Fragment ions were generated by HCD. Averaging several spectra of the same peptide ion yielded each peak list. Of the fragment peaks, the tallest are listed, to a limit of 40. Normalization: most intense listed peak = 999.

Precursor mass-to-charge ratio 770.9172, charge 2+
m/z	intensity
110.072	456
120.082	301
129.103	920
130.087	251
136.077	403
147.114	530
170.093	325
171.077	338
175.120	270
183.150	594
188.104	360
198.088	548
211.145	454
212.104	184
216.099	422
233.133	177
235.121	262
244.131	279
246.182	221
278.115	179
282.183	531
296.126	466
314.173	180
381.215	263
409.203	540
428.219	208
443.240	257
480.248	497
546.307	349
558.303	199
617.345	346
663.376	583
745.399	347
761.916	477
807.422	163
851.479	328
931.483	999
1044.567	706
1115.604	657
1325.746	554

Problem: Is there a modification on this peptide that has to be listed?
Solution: Modifications to report: none.

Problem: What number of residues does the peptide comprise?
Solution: Length: 13 residues.

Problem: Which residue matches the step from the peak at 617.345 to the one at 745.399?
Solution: A residue mass of 128.059, that of glutamine (Q), matches the observed gap of 128.054.

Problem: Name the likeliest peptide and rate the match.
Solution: QSPLALWQAHYVK 99%

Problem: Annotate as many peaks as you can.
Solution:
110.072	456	imm. H
120.082	301	?
129.103	920	y1-H2O
130.087	251	y1-NH3
136.077	403	imm. Y
147.114	530	y1
170.093	325	?
171.077	338	?
175.120	270	?
183.150	594	int(PL-CO)
188.104	360	a2
198.088	548	b2-H2O
211.145	454	int(PL)
212.104	184	?
216.099	422	b2
233.133	177	?
235.121	262	?
244.131	279	?
246.182	221	y2
278.115	179	?
282.183	531	int(PLA)
296.126	466	b3-NH3
314.173	180	?
381.215	263	?
409.203	540	?
428.219	208	?
443.240	257	?
480.248	497	b5-NH3
546.307	349	y4
558.303	199	y9(2+)
617.345	346	y5
663.376	583	y11(2+)
745.399	347	y6
761.916	477	precursor-H2O(2+)
807.422	163	?
851.479	328	?
931.483	999	y7
1044.567	706	y8
1115.604	657	y9
1325.746	554	y11

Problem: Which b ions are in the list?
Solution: b2.

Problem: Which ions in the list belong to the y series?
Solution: y1, y2, y4, y5, y6, y7, y8, y9 and y11.

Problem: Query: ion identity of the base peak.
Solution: The annotation at m/z 931.483 is y7, which stands for the last 7 residues (WQAHYVK), charge 1+.

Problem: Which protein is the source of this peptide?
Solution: Porphobilinogen deaminase (hemC, P06983), residues 12 to 24.